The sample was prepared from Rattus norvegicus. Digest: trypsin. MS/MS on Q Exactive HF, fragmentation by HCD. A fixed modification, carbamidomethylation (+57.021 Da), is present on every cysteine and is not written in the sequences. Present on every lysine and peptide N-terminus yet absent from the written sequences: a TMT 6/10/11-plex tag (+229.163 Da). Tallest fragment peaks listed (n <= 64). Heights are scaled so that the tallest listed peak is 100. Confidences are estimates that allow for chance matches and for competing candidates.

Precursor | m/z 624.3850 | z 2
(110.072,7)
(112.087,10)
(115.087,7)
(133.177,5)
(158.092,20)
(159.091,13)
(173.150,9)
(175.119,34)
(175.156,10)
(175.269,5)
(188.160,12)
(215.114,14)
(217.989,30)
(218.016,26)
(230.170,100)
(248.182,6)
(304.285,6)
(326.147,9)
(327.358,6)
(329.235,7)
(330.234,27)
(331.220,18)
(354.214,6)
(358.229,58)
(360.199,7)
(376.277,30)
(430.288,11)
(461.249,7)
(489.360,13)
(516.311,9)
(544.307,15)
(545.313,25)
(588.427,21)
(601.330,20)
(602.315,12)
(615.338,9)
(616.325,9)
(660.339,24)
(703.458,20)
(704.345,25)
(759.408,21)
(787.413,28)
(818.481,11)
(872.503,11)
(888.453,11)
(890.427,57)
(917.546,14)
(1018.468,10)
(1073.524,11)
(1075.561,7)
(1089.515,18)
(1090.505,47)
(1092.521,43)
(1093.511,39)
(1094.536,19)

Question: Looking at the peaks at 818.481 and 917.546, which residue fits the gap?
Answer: Here the gap is 99.065, a match for valine (V) with its residue mass of 99.068.

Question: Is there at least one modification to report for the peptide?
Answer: The answer is no.

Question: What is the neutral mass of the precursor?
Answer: Mass (neutral) 1246.755 Da, computed as (m/z − 1.00728) × 2.

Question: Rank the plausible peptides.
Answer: TVDDVIK - firm

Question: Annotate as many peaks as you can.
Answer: 230.170 (tag ion); 331.220 (b1); 376.277 (y1); 430.288 (b2); 489.360 (y2); 545.313 (b3); 588.427 (y3); 660.339 (b4); 703.458 (y4); 759.408 (b5); 818.481 (y5); 872.503 (b6); 917.546 (y6)

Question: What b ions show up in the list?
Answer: b1, b2, b3, b4, b5 and b6.

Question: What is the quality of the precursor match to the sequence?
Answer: The theoretical m/z is 624.3842, which gives an error of +1.3 ppm.